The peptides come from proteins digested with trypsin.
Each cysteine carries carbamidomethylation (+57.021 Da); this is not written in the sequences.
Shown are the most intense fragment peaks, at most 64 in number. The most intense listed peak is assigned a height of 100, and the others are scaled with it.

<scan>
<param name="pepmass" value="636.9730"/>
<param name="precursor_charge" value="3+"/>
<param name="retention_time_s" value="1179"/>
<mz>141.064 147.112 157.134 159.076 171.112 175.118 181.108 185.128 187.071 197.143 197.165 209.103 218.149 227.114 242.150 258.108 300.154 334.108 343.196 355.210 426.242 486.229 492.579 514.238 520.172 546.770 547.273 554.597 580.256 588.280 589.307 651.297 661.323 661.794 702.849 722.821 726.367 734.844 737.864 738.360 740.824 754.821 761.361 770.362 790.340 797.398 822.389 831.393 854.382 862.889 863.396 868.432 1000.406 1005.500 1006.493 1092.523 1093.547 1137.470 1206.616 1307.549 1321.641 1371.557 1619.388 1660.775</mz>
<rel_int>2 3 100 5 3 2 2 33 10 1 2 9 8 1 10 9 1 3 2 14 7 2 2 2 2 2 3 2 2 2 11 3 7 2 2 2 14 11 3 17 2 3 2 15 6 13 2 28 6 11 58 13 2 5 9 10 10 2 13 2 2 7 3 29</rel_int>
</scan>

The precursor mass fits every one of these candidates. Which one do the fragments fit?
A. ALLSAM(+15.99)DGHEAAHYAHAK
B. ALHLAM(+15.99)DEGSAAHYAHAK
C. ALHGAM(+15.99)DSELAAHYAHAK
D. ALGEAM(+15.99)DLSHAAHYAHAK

Selected: D, ALGEAM(+15.99)DLSHAAHYAHAK.

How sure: 0.99
Fragment ions: 147.112 -> y1+; 157.134 -> a2+; 159.076 -> internal GE-CO; 171.112 -> internal LG; 181.108 -> internal HA-CO; 185.128 -> b2+; 187.071 -> internal GE; 209.103 -> internal HA; 218.149 -> y2+; 242.150 -> b3+; 258.108 -> internal GEA; 300.154 -> internal LGE; 334.108 -> internal AM(+15.99)D; 355.210 -> y3+; 426.242 -> y4+; 546.770 -> y10++; 589.307 -> y5+; 726.367 -> y6+; 761.361 -> y14-NH3++; 797.398 -> y7+; 854.382 -> y16-NH3++; 862.889 -> y16++; 868.432 -> y8+; 1005.500 -> y9+; 1092.523 -> y10+; 1660.775 -> y16-CH4SO+